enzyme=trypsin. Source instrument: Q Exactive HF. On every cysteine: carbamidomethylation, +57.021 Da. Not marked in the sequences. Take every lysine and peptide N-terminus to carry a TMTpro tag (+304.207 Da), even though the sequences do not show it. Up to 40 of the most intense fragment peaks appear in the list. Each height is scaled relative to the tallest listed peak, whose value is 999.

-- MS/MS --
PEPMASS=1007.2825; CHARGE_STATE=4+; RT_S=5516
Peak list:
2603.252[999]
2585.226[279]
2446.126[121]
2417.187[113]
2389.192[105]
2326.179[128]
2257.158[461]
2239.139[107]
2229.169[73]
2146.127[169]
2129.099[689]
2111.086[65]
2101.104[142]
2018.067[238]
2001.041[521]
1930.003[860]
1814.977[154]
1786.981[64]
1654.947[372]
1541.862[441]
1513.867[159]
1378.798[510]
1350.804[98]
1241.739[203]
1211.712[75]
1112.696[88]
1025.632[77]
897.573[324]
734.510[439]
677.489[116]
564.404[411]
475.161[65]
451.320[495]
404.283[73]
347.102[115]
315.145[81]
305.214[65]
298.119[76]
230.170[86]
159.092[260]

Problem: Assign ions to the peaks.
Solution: 159.092 (Imm-W); 305.214 (whole tag); 315.145 (int(WQ)); 347.102 (int(CDA)); 404.283 (b1); 451.320 (y1); 475.161 (int(CDAQ)); 564.404 (y2); 677.489 (y3); 734.510 (y4); 897.573 (y5); 1025.632 (y6); 1112.696 (b4); 1211.712 (y7); 1241.739 (b5); 1350.804 (a6); 1378.798 (b6); 1513.867 (a7); 1541.862 (b7); 1654.947 (b8); 1786.981 (a9); 1814.977 (b9); 1930.003 (b10); 2001.041 (b11); 2101.104 (a12); 2111.086 (b12-H2O); 2129.099 (b12); 2229.169 (a13); 2239.139 (b13-H2O); 2257.158 (b13); 2389.192 (a14); 2417.187 (b14); 2585.226 (b16-H2O); 2603.252 (b16)

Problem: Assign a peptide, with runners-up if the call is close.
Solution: VFKEEHYLCDAQQCADVIWQYGLLK
Estimated probability: 0.99
Other possibilities: none in contention

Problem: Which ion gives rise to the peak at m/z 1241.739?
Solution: m/z 1241.739 = b5; the first 5 residues (VFKEE), charge 1+.